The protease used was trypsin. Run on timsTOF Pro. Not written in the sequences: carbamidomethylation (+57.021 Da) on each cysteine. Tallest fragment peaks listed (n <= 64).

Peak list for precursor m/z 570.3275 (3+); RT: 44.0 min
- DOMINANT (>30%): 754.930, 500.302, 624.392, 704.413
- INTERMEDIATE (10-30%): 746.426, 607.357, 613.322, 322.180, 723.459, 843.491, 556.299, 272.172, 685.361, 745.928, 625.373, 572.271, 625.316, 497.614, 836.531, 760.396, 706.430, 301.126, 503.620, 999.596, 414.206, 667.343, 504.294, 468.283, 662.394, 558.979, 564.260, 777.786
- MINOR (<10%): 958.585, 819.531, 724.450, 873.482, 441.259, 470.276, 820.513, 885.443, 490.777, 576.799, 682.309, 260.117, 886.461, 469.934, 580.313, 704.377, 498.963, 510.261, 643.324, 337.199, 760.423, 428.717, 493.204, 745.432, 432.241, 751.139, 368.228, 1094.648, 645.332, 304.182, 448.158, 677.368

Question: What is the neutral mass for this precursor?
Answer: (m/z − 1.00728) × 3 = 1707.961 Da.

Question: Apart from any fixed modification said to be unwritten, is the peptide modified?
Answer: None to report.

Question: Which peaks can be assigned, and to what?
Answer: 754.93 is y13^2 | 500.30 is y8^2 | 624.39 is y5 | 704.41 is y12^2 | 746.43 is y13-NH3^2 | 607.36 is y5-NH3 | 723.46 is y6 | 272.17 is y2 | 745.93 is y13-H2O^2 | 625.37 is y10^2 | 836.53 is y7 | 706.43 is y6-NH3 | 301.13 is int(HY) | 503.62 is y13^3 | 999.60 is y8 | 414.21 is int(LHY) | 819.53 is y7-NH3 | 304.18 is y5-NH3^2

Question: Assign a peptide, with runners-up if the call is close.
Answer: SLTSALHYLVPVRPR
Confidence: 0.99